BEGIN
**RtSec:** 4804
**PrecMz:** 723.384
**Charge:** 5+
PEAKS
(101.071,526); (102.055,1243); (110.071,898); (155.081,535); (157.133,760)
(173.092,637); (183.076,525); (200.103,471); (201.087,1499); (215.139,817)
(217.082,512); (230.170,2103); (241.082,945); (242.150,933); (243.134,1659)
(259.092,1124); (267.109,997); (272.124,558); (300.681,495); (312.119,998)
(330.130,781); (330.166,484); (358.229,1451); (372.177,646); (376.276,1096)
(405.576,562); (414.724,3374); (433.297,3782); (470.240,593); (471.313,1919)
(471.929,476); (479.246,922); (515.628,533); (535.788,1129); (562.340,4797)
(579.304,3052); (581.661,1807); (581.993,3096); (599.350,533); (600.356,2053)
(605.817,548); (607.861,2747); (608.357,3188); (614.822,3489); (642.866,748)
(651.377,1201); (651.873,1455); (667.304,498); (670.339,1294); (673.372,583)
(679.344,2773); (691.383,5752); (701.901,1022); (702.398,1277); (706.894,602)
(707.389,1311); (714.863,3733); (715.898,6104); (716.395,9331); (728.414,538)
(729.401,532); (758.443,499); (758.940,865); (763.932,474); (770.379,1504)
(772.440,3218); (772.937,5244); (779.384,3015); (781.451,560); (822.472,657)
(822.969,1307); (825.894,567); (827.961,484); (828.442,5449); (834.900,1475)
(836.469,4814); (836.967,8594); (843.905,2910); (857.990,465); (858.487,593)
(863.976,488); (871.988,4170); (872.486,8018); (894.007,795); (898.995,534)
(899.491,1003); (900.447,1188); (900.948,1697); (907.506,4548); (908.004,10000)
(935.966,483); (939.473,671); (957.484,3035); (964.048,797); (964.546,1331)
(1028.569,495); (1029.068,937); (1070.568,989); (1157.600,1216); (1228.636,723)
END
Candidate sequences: {"(+229.16)-QIEQEK(+229.16)SELQAALEEAEASLEHEEGK(+229.16)": 0.99}
Modified residues: a TMT 6/10/11-plex tag on the N-terminus, a TMT 6/10/11-plex tag on K6 and a TMT 6/10/11-plex tag on K26
Calculated monoisotopic mass: 3611.8775 Da
Explained intensity: 85%
Bonds covered: 24 of 25
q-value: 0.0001
Protein match: Myosin-1 (Myh1, Q5SX40)
Protein positions: 1539-1564
Peak identities:
m/z 716.395: b8^2 M+1
m/z 836.967: b10^2 M+1
m/z 872.486: b11^2 M+1
m/z 715.898: b8^2
m/z 691.383: y4
m/z 828.442: y5
m/z 772.937: b9^2 M+1
m/z 836.469: b10^2
m/z 562.340: y3
m/z 907.506: b12^2
m/z 871.988: b11^2
m/z 433.297: y2
m/z 714.863: y11^2
m/z 614.822: y9^2
m/z 414.724: y5^2
m/z 772.440: b9^2
m/z 608.357: b6^2 M+1
m/z 579.304: y8^2
m/z 957.484: y6
m/z 779.384: y12^2
m/z 843.905: y13^2
m/z 679.344: y10^2
m/z 607.861: b6^2
m/z 230.170: tag ion
m/z 600.356: b3
m/z 471.313: b2
m/z 900.948: y14^2 M+1
m/z 243.134: int. IE
m/z 770.379: y12-18^2
m/z 201.087: int. EA
m/z 834.900: y13-18^2
m/z 651.873: b7^2 M+1
m/z 358.229: b1
m/z 964.546: b13^2 M+1
m/z 707.389: b8-17^2
m/z 670.339: y10-18^2
m/z 702.398: int. QEK(+229.16)S
m/z 102.055: imm E
m/z 1157.600: y8
m/z 651.377: b7^2
m/z 900.447: y14^2
m/z 535.788: y7^2
m/z 259.092: int. EE
m/z 376.276: y1
m/z 899.491: b12-17^2 M+1
m/z 312.119: int. EEA-18
m/z 267.109: int. EH
m/z 1070.568: y7
m/z 241.082: int. EE-18
m/z 1029.068: b14^2 M+1
m/z 242.150: int. LQ
m/z 479.246: y6^2
m/z 110.071: imm H
m/z 215.139: int. IE-28
m/z 964.048: b13^2
m/z 330.130: int. EEA
m/z 642.866: b7-17^2
m/z 1228.636: y9
m/z 939.473: y6-18
m/z 372.177: int. LEE
m/z 173.092: int. EA-28
m/z 706.894: b8-18^2
m/z 470.240: y6-18^2
m/z 673.372: y4-18
m/z 272.124: int. AEA
m/z 605.817: y9-18^2
m/z 728.414: b4
m/z 898.995: b12-17^2
m/z 599.350: b6-17^2
m/z 101.071: imm Q
m/z 183.076: int. EA-18
m/z 217.082: int. SE
m/z 1028.569: b14^2
m/z 827.961: b10-17^2
m/z 330.166: int. SEL
m/z 935.966: y15^2
m/z 763.932: b9-17^2
m/z 200.103: int. QA

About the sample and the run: The analysed material came from Mus musculus. The sample: strain: C57BL/6J; material: quadriceps muscle; extract: TiO2 phosphopeptide enrichment (acetyl-lysine flow-through); sex: male; mixed groups: young, aged, aged + Corylin, pooled reference. Proteolytic enzyme: trypsin. The mass spectrometer was Orbitrap Fusion Lumos.